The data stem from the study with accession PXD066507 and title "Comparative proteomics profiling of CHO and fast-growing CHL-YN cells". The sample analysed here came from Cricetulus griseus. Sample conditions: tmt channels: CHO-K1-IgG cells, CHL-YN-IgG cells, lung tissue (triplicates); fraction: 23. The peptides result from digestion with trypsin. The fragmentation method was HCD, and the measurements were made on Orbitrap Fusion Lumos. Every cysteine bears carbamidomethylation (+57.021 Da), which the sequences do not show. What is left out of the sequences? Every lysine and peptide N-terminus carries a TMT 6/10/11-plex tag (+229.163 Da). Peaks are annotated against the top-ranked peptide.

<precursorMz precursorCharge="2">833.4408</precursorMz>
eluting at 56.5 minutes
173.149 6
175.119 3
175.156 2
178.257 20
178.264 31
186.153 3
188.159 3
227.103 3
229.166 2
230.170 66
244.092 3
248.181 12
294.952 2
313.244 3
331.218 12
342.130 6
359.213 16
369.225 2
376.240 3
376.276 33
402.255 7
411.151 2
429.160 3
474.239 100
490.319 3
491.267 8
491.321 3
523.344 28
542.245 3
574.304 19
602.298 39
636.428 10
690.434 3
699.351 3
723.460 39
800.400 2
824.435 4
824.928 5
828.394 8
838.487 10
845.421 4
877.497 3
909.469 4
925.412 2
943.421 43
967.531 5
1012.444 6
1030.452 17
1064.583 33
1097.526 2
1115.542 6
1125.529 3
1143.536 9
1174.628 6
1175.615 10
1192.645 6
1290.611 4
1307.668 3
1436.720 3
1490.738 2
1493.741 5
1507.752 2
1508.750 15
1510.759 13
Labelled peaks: 376.28 (y1), 523.34 (y2), 636.43 (y3), 723.46 (y4), 838.49 (y5), 967.53 (y6), 1064.58 (y7), 1192.65 (y8), 1307.67 (y9), 359.21 (b1), 474.24 (b2), 602.30 (b3), 699.35 (b4), 828.39 (b5), 943.42 (b6), 1030.45 (b7), 1143.54 (b8), 1290.61 (b9), 1174.63 (y8-H2O), 1175.62 (y8-NH3), 925.41 (b6-H2O), 1012.44 (b7-H2O), 1125.53 (b8-H2O), 331.22 (a1), 574.30 (a3), 800.40 (a5), 1115.54 (a8), 824.44 (prec-H2O²⁺), 824.93 (prec-NH3²⁺), 227.10 (int PE), 244.09 (int DQ), 342.13 (int PED), 429.16 (int PEDS), 542.25 (int PEDSL), 230.17 (whole tag)
Best candidate: EDQPEDSLFK
Match confidence: 99%
Modified residues: only the fixed ones; Calculated monoisotopic mass: 1664.8663 Da; Error: +0.4 ppm; Cleavages seen: 9 of 9; Neutral mass: 1664.867 Da